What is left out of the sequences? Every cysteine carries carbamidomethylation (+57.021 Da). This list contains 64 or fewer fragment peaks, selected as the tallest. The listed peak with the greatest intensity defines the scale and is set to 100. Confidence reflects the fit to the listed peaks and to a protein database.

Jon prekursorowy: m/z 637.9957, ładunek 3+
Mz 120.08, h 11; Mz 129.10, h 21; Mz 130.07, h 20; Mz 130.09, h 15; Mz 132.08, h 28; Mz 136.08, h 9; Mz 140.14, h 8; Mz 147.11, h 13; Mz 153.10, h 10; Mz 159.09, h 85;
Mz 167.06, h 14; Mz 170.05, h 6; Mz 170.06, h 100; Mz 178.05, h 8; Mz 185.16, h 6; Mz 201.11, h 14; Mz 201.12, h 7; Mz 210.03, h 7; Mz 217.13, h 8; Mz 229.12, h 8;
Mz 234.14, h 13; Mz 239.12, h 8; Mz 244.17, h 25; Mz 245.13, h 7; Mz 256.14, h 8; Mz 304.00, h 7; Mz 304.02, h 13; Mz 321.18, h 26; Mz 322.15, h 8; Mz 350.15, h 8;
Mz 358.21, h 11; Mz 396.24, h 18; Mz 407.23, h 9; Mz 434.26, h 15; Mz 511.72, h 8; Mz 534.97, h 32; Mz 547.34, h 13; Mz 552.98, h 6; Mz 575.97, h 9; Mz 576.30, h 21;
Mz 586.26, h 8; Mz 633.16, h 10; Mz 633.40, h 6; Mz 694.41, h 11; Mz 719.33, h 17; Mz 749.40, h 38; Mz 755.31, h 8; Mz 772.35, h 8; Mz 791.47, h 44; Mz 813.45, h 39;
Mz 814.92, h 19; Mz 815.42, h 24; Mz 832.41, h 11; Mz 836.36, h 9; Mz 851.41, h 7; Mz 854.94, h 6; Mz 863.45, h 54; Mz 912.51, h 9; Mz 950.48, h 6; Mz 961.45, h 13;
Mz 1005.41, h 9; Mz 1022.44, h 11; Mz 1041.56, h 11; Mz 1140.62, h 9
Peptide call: WPMGGSGVVEVPFLLSSK + a sodium ion in place of a proton (+21.982 Da) (site open)
Est. probability: 90%
Peaks accounted for: Imm-F 120.08 | y1-H2O 129.10 | y1-NH3 130.09 | y1 147.11 | Imm-W 159.09 | int LS 201.12 | int PF-CO 217.13 | y2 234.14 | int PF 245.13 | a2 256.14 | y3 321.18 | int PFL 358.21 | y7^2 396.24 | y4 434.26 | y5 547.34 | y17^3 575.97 | y6 694.41 | y15^2 749.40 | b8 772.35 | y7 791.47 | y16^2 814.92 | y16^2+i 815.42 | y17^2 863.45 | b10 1022.44 | y9 1041.56 | y10 1140.62

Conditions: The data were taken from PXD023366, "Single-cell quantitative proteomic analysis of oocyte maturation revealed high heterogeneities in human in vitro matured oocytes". Sampled organism(s): Homo sapiens. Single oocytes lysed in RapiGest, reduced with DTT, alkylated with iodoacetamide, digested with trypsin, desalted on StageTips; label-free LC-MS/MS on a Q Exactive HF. Conditions of this sample: material: oocyte (single cell); time: germinal vesicle stage; treatment: none (immature). The peptides result from digestion with trypsin. Peptides were fragmented with HCD and the spectra were recorded on Q Exactive HF.